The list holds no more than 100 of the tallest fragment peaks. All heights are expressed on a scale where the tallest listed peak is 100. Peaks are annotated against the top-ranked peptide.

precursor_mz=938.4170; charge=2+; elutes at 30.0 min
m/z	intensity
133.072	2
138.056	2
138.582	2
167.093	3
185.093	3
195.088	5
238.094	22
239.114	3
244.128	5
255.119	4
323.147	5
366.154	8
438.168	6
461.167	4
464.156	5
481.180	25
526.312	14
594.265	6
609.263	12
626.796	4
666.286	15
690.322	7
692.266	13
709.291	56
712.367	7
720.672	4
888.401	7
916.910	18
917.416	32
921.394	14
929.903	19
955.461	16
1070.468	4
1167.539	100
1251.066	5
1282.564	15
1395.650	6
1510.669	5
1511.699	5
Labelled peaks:
- y4, 526.312
- y6 +GE, 712.367
- y8 +NE, 955.461
- y10 +PD, 1167.539
- y11 +D, 1282.564
- y12 +L, 1395.650
- y13 +D, 1510.669
- y15(2+) +HQ, 888.401
- b2 +(+43.01)-GH, 238.094
- b3 +Q, 366.154
- b4 +D, 481.180
- b5 +L, 594.265
- b6 +D, 709.291
- y2-H2O, 239.114
- b4-NH3, 464.156
- b6-NH3, 692.266
- prec-NH3(2+), 929.903
Peptide call: (+43.01)-GHQDLDPDNEGELRHT
P(correct): 0.99
Molecular formula: C75H114N26O31
Theoretical neutral mass: 1874.8143 Da
Mass error: +2.7 ppm
Intensity explained: 67%
Cleavages seen: 9 of 15
Source protein: Zinc transporter ZIP10 (SLC39A10, Q9ULF5)
Protein positions: 293-308
Observed mass: 1874.819 Da
Residues the ladder does not order: P7-D8, N9-E10, G11-E12, L13-T16

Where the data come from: Sample source (organism): Homo sapiens. Fragmentation = HCD.